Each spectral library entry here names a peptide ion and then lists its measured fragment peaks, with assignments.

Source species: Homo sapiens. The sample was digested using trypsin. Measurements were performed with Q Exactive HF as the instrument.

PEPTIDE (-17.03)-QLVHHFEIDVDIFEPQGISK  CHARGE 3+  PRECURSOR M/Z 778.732
186.087  32 <internal QG>, 187.108  48 <internal DV-CO>, 187.144  27, 197.129  10 <a2>, 201.124  65 <internal IS>, 215.102  49 <internal DV>, 215.139  25, 226.119  60 <internal PQ>
229.119  52 <internal ID>, 233.165  44 <internal IF-CO>, 234.145  115 <y2>, 249.123  71 <internal FE-CO>, 261.160  25 <internal IF>, 271.176  18, 277.119  75 <internal FE>, 283.141  87 <internal PQG>
299.172  31 <internal QGI>, 315.184  37 <y6²⁺>, 327.166  17, 330.130  59 <internal DVD>, 337.152  34, 341.220  17, 347.230  18 <y3>, 368.230  77
382.208  26, 394.173  40, 396.224  110 <internal PQGI>, 400.219  50, 404.250  127 <y4>, 423.716  33, 433.255  17 <a4>, 437.714  126 <b7²⁺>
443.214  53 <internal IDVD>, 461.251  54 <b4>, 479.263  24, 480.260  46, 483.257  28 <internal PQGIS>, 485.309  30, 494.257  65 <b8²⁺>, 501.269  30 <y9-NH3²⁺>
505.231  17 <internal FEID>, 507.255  20, 515.282  27 <y5-NH3>, 525.268  18, 532.308  30 <y5>, 542.765  25 <b9-H2O²⁺>, 551.239  17 <internal HHFE>, 551.770  500 <b9²⁺>
559.253  21, 570.313  55 <a5>, 587.306  22, 594.319  24, 598.309  137 <b5>, 601.307  54 <b10²⁺>, 611.350  49 <y6-H2O>, 612.343  27
629.362  999 <y6>, 642.289  28, 649.811  30 <b11-H2O²⁺>, 658.817  609 <b11²⁺>, 672.336  65, 701.356  16, 715.863  18, 717.381  19 <a6>
740.394  131 <y7-H2O>, 745.380  111 <b6>, 758.405  207 <y7>, 818.454  17, 846.424  17 <a7>, 856.385  45, 869.454  18, 874.422  281 <b7>
887.463  22 <y8-H2O>, 888.452  18 <y8-NH3>, 905.473  639 <y8>, 959.516  23 <a8>, 987.506  162 <b8>, 993.451  21, 1018.556  119 <y9>, 1042.572  194
1043.575  422, 1102.532  329 <b9>, 1115.576  10 <y10-H2O>, 1133.584  192 <y10>, 1201.605  75 <b10>, 1213.678  40, 1232.657  24 <y11>, 1298.625  15 <b11-H2O>
1299.615  16, 1316.628  525 <b11>, 1347.684  22 <y12>, 1348.681  24 <y12 13C>, 1401.713  21 <a12>, 1429.711  102 <b12>, 1576.790  18 <b13>, 1705.819  38 <b14>
ID confidence: very strong

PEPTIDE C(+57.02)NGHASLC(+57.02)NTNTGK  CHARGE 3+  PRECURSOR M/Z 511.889
110.072  751 <Imm-H>, 129.102  999 <y1-H2O>, 133.043  632 <a1>, 145.097  847, 147.113  235 <y1>, 173.093  157, 248.162  195, 302.498  162
305.181  213 <y3>, 419.229  191 <y4>, 470.715  922, 492.728  337, 520.266  225 <y5>, 610.208  180 <b6-NH3>, 627.240  192 <b6>, 634.310  664 <y6>
740.317  240 <b7>, 777.320  206 <y7-NH3>, 783.401  189, 794.345  302 <y7>
ID confidence: very strong

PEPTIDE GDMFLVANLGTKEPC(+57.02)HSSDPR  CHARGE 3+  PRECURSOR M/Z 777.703
173.128  24, 175.119  81 <y1>, 178.053  14, 199.180  13, 201.123  21, 204.134  29, 215.143  11, 233.166  10 <internal FL-CO>
240.135  12, 251.122  16 <internal MF-CO>, 254.161  18 <y2-H2O>, 255.144  29 <y2-NH3>, 261.160  12 <internal FL>, 272.171  999 <y2>, 279.116  23 <internal MF>, 304.096  88 <b3>
317.218  13, 387.192  11 <y3>, 392.199  19 <internal MFL>, 423.168  35 <a4>, 427.155  22 <internal HSSD>, 448.276  15, 451.163  62 <b4>, 488.252  21
519.230  13, 533.271  14, 534.268  14, 536.254  26 <a5>, 561.260  13 <y5>, 564.246  59 <b5>, 576.337  14, 610.773  17
635.296  16, 663.322  28 <b6>, 684.237  63 <internal PC(+57.02)HSSD>, 689.423  24, 705.316  72, 714.378  18, 734.354  14 <b7>, 749.348  18
757.398  14, 769.883  22, 770.373  15, 799.378  29 <y14²⁺>, 804.384  38, 813.443  11, 834.891  44 <y15²⁺>, 852.485  56
879.417  12, 884.422  46 <y16²⁺>, 940.968  26 <y17²⁺>, 941.484  31, 944.451  12 <b9-NH3>, 945.440  13, 951.556  26, 955.405  64 <y8>
959.453  15, 961.483  13 <b9>, 962.460  21, 964.415  39, 1014.505  13 <y18²⁺>, 1021.451  20 <b19-H2O²⁺>, 1025.472  32, 1030.461  80 <b19²⁺>
1081.458  13, 1084.446  18 <y9>, 1099.446  72, 1111.505  24, 1168.599  49, 1212.543  47 <y10>, 1240.557  39, 1309.561  13
1310.562  14, 1325.639  16, 1326.583  50, 1353.644  36, 1354.668  37, 1370.625  16 <y12>, 1376.701  21 <b13>, 1379.615  12
1380.586  21, 1381.621  10, 1397.610  108, 1410.652  22, 1428.676  13, 1479.651  14, 1496.682  71, 1609.754  40
ID confidence: very strong

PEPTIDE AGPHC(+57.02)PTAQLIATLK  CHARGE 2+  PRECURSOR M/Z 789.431
110.072  44 <Imm-H>, 120.081  32, 129.102  839 <y1-H2O>, 130.086  96 <y1-NH3>, 136.076  18, 147.112  193 <y1>, 164.082  49, 173.092  18 <internal TA>
175.119  62, 178.053  22, 187.144  29, 197.165  28, 207.125  86 <internal PH-CO>, 208.109  67 <b3-H2O>, 215.705  18, 221.104  24
235.119  263 <internal PH>, 242.185  154 <y2-H2O>, 260.196  176 <y2>, 268.166  46, 292.141  49 <internal GPH>, 298.096  53 <internal HC(+57.02)>, 302.447  18, 320.158  26
335.182  289 <a4>, 345.167  19 <b4-H2O>, 361.244  196 <y3>, 363.176  293 <b4>, 363.221  19, 380.204  241, 395.150  78 <internal PHC(+57.02)>, 398.205  22 <internal PTAQ>
405.249  55, 406.221  27, 414.272  52 <y4-H2O>, 432.201  88, 432.283  279 <y4>, 434.236  52, 452.173  25 <internal GPHC(+57.02)>, 460.704  125 <b9²⁺>
495.208  141, 503.251  25, 506.178  19, 511.287  44 <internal PTAQL>, 517.247  305 <b10²⁺>, 523.207  676 <b5>, 545.363  109 <y5>, 573.792  85 <b11²⁺>
609.306  25 <b12²⁺>, 624.376  60, 650.831  61 <b13-H2O²⁺>, 658.453  20 <y6>, 671.319  19, 676.867  22 <y12²⁺>, 695.409  23, 721.315  22 <b7>
725.392  149 <y13²⁺>, 725.898  160 <y13²⁺ 13C>, 745.713  22, 751.708  61, 752.050  19, 753.912  49 <y14²⁺>, 754.412  52 <y14²⁺ 13C>, 771.389  65
780.415  82 <p-H2O²⁺>, 781.907  19, 784.402  25, 786.512  23 <y7>, 792.349  50 <b8>, 796.460  20, 857.550  24 <y8>, 886.528  21
887.954  64, 888.451  80, 891.529  27, 909.549  20, 920.404  177 <b9>, 921.407  265, 952.969  29, 958.589  26 <y9>
980.987  172, 982.498  50, 1033.487  291 <b10>, 1037.643  47 <y10-H2O>, 1054.016  24, 1055.644  999 <y10>, 1062.511  614, 1086.606  25
1118.575  22 <a11>, 1146.577  164 <b11>, 1203.636  20, 1215.674  407 <y11>, 1217.619  182 <b12>, 1219.629  49, 1300.654  75 <b13-H2O>, 1318.650  66 <b13>
1319.679  52, 1352.742  111 <y12>, 1353.724  95, 1404.671  31
ID confidence: strong

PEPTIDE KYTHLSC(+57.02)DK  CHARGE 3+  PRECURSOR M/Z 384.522
84.045  26, 84.081  999 <Imm-K-NH3>, 85.066  27, 86.097  199 <Imm-L/I>, 110.072  224 <Imm-H>, 129.102  243 <y1-H2O>, 130.087  121 <y1-NH3>, 136.076  94 <Imm-Y>
145.097  122, 147.113  120 <y1>, 173.093  31, 192.103  33, 237.124  39, 239.093  31, 243.129  39, 251.150  31 <internal HL>
262.141  107 <y2>, 367.071  129, 380.179  104 <y6²⁺>, 402.174  42, 422.171  40 <y3>, 430.701  51 <y7²⁺>, 485.251  32, 509.202  269 <y4>
512.732  36, 513.246  38 <b4-NH3>, 622.286  166 <y5>, 759.347  81 <y6>
ID confidence: very strong